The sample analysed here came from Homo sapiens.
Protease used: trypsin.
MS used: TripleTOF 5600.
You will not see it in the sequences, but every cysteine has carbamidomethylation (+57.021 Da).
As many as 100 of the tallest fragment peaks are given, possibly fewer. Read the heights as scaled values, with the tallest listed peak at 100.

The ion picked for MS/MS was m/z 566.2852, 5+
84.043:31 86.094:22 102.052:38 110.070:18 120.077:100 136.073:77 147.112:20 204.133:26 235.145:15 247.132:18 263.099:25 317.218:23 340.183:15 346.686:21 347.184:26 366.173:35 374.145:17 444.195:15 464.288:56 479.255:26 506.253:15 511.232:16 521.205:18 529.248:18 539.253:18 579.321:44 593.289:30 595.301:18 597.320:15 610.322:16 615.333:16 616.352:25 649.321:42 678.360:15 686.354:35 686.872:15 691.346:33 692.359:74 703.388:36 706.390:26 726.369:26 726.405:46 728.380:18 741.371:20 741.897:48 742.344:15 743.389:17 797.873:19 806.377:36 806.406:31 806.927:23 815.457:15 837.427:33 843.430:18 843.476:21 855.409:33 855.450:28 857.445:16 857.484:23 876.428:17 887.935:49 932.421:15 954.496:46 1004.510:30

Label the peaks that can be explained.
147.112: y1 +K, 204.133: y2 +G, 317.218: y3 +L, 464.288: y4 +F, 579.321: y5 +D, 726.369: y6 +F, 855.409: y7 +E, 954.496: y8 +V, 366.173: b3 +VEH, 479.255: b4 +I, 593.289: b5 +N, 706.390: b6 +L, 843.430: b7 +H, 649.321: b11^2+, 806.406: b14^2+ +GQE, 887.935: b15^2+ +Y, 837.427: y7-H2O, 797.873: b14-NH3^2+, 340.183: internal-PEL, 84.043: E-H2O immonium, 86.094: L/I immonium, 110.070: H immonium, 120.077: F immonium, 136.073: Y immonium

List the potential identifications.
VEHINLHPELDGQEYVVEFDFLGK
Match probability: 0.99

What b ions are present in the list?
b3, b4, b5, b6, b7, b11, b14 and b15.

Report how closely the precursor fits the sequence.
Error in ppm: +1.1 (calculated m/z 566.2846).